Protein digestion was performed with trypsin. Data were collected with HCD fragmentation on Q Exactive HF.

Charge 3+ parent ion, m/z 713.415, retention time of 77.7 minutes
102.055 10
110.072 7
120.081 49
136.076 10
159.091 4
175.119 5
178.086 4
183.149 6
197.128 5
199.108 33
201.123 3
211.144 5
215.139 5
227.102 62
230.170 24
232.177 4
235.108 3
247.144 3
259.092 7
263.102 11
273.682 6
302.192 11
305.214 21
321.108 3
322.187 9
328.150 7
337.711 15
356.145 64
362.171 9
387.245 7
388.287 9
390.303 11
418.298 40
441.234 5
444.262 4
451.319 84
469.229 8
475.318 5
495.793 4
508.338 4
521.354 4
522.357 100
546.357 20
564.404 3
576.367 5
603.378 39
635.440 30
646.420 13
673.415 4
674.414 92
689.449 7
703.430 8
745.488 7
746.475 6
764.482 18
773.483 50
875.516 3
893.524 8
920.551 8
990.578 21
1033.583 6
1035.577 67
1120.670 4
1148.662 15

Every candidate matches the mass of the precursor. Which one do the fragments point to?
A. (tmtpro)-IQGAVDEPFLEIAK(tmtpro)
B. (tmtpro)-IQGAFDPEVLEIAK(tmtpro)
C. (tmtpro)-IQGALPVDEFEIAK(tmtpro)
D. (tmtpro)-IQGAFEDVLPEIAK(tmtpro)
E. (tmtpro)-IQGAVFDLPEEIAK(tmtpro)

It is E, (tmtpro)-IQGAVFDLPEEIAK(tmtpro).

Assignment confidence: 99%
Labelled peaks: 102.06: immonium E | 120.08: immonium F | 183.15: int LP-CO | 199.11: int PE-CO | 211.14: int LP | 227.10: int PE | 235.11: int FD-CO | 247.14: int VF | 259.09: int EE | 263.10: int FD | 305.21: cleaved tag | 356.15: int PEE | 362.17: int VFD | 390.30: a1 | 418.30: b1 | 451.32: y1 | 469.23: int LPEE | 495.79: y6^2 | 522.36: y2 | 546.36: b2 | 603.38: b3 | 635.44: y3 | 646.42: a4 | 674.41: b4 | 745.49: a5 | 746.48: y4-H2O | 764.48: y4 | 773.48: b5 | 875.52: y5-H2O | 893.52: y5 | 920.55: b6 | 990.58: y6 | 1035.58: b7 | 1120.67: a8 | 1148.66: b8